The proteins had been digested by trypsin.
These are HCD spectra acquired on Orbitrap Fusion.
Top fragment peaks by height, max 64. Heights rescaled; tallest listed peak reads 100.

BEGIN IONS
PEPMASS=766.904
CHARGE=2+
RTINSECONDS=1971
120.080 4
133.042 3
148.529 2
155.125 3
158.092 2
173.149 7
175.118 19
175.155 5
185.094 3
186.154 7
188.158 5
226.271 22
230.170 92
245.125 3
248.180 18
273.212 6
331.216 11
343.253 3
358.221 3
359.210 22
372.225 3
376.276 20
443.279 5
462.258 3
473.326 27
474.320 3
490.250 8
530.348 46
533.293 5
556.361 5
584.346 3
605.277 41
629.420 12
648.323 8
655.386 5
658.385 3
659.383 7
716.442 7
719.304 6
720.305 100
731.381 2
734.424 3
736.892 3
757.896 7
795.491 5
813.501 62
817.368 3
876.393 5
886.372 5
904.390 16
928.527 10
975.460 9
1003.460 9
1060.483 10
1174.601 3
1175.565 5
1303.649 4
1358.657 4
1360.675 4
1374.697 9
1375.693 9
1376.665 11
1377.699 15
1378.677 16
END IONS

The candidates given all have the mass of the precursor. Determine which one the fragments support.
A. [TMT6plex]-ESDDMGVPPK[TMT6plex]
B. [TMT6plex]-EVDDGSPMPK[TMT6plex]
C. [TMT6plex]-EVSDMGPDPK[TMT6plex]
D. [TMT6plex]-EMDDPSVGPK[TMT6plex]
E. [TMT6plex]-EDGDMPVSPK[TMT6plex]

Candidate D: [TMT6plex]-EMDDPSVGPK[TMT6plex].

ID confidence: 0.99
Identified fragments: 376.276 y1, 473.326 y2, 530.348 y3, 629.420 y4, 716.442 y5, 813.501 y6, 928.527 y7, 1174.601 y9, 359.210 b1, 490.250 b2, 605.277 b3, 720.305 b4, 817.368 b5, 904.390 b6, 1003.460 b7, 1060.483 b8, 795.491 y6-H2O, 886.372 b6-H2O, 331.216 a1, 462.258 a2, 876.393 a6, 975.460 a7, 757.896 p-H2O 2+, 230.170 whole tag